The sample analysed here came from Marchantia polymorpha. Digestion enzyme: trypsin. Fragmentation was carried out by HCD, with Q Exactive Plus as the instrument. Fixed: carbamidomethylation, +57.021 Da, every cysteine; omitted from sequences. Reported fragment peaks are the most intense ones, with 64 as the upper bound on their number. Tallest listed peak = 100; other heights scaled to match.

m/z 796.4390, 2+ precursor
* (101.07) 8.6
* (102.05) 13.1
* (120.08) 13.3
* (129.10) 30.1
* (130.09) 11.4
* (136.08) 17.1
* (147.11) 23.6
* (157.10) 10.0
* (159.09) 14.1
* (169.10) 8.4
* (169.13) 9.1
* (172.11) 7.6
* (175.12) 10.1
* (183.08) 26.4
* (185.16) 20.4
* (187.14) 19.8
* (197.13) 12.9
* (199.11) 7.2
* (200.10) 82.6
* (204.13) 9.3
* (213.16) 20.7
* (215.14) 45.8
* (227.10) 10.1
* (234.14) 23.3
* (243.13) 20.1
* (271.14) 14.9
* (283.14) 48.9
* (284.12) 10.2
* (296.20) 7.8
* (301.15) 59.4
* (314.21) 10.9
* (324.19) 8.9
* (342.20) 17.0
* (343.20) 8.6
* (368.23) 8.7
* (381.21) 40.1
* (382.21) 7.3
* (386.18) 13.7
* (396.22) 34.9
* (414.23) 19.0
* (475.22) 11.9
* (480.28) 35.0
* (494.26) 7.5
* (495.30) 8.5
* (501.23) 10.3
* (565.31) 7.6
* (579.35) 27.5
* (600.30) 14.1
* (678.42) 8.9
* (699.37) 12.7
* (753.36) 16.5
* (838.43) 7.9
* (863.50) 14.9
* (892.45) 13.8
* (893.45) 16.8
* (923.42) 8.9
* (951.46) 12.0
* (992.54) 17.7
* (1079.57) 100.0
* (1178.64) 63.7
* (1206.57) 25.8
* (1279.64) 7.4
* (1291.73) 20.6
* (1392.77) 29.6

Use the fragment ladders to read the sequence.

The precursor appears at m/z 796.4390 with charge 2+; its neutral mass is 1590.863 Da.

Beginning at water plus a proton (19.018), read the y ions from the C-terminus:
y1 147.11: +128.09 = K
y2 234.14: +87.03 = S
y3 381.21: +147.07 = F
y4 480.28: +99.07 = V
y5 579.35: +99.07 = V
y6 678.42: +99.07 = V
y8 863.50: +185.08 = a mass that would fit A + N, or G + Q
y9 992.54: +129.04 = E
y10 1079.57: +87.03 = S
y11 1178.64: +99.07 = V
y12 1291.73: +113.09 = L/I
y13 1392.77: +101.04 = T
Intact peptide (MH+) less the final y ion: 199.10 = a mass that would fit A + Q

b ions, from the N-terminus, starting at a proton (1.007):
b2 200.10: +199.09 = a mass that would fit A + Q
b3 301.15: +101.05 = T
b4 414.23: +113.08 = L/I

From these steps alone: <199.09>TLVSE<185.08>VVVFSK. I and L are not distinguished.

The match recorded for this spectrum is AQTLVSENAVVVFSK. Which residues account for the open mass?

Gap 199.09 -> AQ (199.096)
Gap 185.08 -> NA (185.080)
Calculated mass 1590.862 Da; observed 1590.863 Da.

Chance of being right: 99%
Fragment matches: 101.07 = imm(Q), 102.05 = imm(E), 120.08 = imm(F), 129.10 = y1-H2O+, 130.09 = y1-NH3+, 147.11 = y1+, 172.11 = a2+, 183.08 = b2-NH3+, 185.16 = int(LV-CO), 187.14 = int(TL-CO), 197.13 = int(TL-H2O), 200.10 = b2+, 213.16 = int(LV), 215.14 = int(TL), 234.14 = y2+, 283.14 = b3-H2O+, 284.12 = b3-NH3+, 296.20 = int(TLV-H2O), 301.15 = b3+, 314.21 = int(TLV), 381.21 = y3+, 396.22 = b4-H2O+, 414.23 = b4+, 480.28 = y4+, 579.35 = y5+, 678.42 = y6+, 863.50 = y8+, 992.54 = y9+, 1079.57 = y10+, 1178.64 = y11+, 1291.73 = y12+, 1392.77 = y13+